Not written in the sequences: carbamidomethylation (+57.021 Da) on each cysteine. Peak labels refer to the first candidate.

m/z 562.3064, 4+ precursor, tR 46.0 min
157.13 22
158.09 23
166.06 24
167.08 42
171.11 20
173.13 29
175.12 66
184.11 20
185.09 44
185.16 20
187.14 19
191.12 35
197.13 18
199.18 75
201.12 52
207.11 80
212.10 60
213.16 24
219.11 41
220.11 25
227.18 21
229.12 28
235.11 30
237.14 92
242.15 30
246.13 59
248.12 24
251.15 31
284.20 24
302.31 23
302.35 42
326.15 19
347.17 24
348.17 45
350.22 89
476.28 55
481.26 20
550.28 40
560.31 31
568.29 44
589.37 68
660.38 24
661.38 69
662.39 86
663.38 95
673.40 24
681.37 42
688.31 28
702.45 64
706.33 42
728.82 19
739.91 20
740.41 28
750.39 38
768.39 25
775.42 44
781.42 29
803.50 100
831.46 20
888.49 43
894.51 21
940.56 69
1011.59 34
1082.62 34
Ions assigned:
ion	m/z
y7	803.50
b2	237.14
b3	350.22
y8	940.56
y5	589.37
y1	175.12
y6	702.45
y4	476.28
b5	568.29
b6	681.37
b5-H2O	550.28
b7-H2O	750.39
y10	1082.62
y9	1011.59
y16^3	560.31
b7	768.39
y1-NH3	158.09
y16-NH3^2	831.46
y14^2	739.91
b4	481.26
int PNN	326.15
Assignment: VHLMSLSPNNAAAHTLLSLTR
Reliability: 99%
Elemental formula: C97H164N30O29S
Calculated mass: 2245.2001 Da
Error: -1.6 ppm
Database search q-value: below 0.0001
Residues the ladder does not order: V1-H2, P8-A11, S18-T20

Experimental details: The sample was obtained from Giardia duodenalis assemblage B. The study tests how stable transfection with a plasmid expressing a foreign gene (E. coli glucuronidase A, GusA, with a puromycin resistance marker) changes the whole proteome of Giardia lamblia WBC6 trophozoites. Untransfected and GusA-transfected trophozoites were compared by label-free shotgun proteomics with three biological replicates each and three repeat injections. For digestion, trypsin was used. Run on Q Exactive HF, fragmented with HCD.